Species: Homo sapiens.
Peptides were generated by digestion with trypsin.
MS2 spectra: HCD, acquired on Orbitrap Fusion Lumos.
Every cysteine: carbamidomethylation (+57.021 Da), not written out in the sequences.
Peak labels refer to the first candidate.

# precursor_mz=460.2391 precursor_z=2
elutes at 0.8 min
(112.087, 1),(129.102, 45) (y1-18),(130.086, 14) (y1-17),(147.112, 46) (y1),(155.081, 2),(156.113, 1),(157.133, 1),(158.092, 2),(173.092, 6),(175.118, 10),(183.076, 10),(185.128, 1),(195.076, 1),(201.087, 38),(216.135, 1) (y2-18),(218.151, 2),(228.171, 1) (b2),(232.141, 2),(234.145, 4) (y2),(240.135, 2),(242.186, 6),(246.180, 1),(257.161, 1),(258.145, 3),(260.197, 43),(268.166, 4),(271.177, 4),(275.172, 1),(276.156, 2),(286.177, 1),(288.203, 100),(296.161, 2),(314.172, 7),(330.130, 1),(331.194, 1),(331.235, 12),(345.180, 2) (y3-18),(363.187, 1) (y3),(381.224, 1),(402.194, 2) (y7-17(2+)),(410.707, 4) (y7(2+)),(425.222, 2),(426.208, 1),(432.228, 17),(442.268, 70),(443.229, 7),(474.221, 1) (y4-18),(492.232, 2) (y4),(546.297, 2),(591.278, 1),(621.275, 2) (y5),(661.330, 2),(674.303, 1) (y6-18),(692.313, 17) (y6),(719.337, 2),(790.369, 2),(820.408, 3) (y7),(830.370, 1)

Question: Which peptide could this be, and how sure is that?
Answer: VKAEEESK
Confidence in the match: 0.99